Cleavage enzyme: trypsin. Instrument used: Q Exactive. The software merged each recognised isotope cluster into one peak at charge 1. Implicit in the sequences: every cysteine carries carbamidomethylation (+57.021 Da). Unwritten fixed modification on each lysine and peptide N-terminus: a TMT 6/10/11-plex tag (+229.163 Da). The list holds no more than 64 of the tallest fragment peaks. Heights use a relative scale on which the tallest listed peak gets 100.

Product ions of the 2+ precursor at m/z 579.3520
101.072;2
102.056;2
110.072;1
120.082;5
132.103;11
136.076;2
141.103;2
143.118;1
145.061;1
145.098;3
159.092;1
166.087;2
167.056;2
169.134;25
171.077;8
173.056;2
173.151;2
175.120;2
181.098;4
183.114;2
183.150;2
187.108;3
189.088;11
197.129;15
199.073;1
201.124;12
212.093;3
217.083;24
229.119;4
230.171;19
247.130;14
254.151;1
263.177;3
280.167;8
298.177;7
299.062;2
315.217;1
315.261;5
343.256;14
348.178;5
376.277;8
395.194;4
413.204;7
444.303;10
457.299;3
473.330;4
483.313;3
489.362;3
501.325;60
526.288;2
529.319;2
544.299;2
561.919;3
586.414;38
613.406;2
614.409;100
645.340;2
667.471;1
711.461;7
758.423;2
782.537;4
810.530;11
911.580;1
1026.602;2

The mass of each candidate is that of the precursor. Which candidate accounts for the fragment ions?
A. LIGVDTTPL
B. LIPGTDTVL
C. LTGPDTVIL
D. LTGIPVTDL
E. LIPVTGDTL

LTGIPVTDL, candidate D.

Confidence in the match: 99%
Peak labels:
ion	m/z
y1	132.103
int(PV-CO)	169.134
int(VT-H2O)	183.114
int(TD-CO)	189.088
int(PV)	197.129
int(TD-H2O)	199.073
int(VT)	201.124
int(TD)	217.083
y2-H2O	229.119
whole tag	230.171
y2	247.130
int(PVT-H2O)	280.167
int(PVT)	298.177
a1	315.261
b1	343.256
y3	348.178
int(PVTD)	413.204
b2	444.303
a3	473.330
b3-H2O	483.313
b3	501.325
y5-H2O	526.288
y5	544.299
a4	586.414
b4	614.409
b5	711.461
a6	782.537
b6	810.530
b7	911.580
b8	1026.602